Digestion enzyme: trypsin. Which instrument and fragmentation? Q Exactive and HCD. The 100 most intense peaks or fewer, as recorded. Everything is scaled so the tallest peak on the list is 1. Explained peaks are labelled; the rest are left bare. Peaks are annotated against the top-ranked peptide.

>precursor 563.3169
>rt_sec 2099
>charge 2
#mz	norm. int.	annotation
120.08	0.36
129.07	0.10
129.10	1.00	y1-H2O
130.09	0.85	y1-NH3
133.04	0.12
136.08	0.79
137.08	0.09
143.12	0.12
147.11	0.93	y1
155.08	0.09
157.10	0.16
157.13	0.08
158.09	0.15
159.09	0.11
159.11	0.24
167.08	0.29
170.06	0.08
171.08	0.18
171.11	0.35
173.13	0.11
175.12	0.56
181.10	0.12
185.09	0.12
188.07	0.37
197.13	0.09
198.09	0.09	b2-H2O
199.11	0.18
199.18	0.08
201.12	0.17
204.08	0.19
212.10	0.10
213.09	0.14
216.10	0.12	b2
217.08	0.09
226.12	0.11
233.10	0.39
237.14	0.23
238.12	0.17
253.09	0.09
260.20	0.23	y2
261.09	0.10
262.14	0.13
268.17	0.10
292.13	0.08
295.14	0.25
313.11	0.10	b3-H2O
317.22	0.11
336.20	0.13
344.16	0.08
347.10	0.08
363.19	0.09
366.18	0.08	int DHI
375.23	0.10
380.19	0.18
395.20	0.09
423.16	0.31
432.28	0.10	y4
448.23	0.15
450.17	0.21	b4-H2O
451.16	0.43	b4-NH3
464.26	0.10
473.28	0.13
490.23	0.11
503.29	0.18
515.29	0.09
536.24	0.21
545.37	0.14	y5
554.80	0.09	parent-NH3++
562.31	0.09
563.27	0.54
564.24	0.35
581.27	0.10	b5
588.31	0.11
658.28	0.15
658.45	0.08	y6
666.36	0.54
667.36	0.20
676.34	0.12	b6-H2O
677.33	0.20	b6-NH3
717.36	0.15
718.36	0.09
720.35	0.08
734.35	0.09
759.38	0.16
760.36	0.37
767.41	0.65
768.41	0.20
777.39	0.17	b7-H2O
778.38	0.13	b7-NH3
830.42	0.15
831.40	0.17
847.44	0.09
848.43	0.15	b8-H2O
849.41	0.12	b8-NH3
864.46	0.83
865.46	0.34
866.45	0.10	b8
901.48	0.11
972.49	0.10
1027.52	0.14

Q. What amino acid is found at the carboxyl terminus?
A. K, that is, lysine.

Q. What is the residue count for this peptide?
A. A total of 10 residues.

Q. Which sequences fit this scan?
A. QSDHILTALK
Match confidence: high
Competing matches: -

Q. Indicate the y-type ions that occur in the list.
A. y1, y2, y4, y5 and y6.

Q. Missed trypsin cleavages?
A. None were missed.